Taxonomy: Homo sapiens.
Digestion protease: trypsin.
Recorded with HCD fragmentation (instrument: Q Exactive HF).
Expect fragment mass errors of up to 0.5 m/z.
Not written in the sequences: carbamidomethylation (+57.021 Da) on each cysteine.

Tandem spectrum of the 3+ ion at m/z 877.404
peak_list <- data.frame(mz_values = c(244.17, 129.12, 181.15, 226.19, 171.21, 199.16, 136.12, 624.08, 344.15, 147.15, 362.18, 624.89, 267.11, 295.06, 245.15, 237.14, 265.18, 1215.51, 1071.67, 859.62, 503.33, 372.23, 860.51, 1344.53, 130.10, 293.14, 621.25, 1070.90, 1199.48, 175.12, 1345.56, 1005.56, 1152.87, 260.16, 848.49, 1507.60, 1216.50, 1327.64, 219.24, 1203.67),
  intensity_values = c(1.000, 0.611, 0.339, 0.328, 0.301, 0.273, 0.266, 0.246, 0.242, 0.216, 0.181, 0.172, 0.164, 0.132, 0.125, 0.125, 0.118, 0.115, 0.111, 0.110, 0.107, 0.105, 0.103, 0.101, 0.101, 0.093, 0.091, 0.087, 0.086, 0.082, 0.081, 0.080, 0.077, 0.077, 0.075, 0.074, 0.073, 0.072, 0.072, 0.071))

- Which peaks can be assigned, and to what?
  147.15 = y1 +K | 244.17 = y2 +P | 372.23 = y3 +K | 503.33 = y4 +M | 859.62 = y14^2 | 1005.56 = y16^2 +YE | 1070.90 = y17^2 +M | 1152.87 = y18^2 +Y | 129.12 = b2 +GA | 226.19 = b3 +P | 621.25 = b6 +TYM | 1507.60 = b12 | 136.12 = immonium Y

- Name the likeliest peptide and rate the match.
  GAPTYMYEFQYRPSFSSDMKPK
Chance of being right: 99%

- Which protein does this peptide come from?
  Liver carboxylesterase 1 (CES1, P23141), residues 441 to 462.

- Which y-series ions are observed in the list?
  y1, y2, y3, y4, y14, y16, y17 and y18.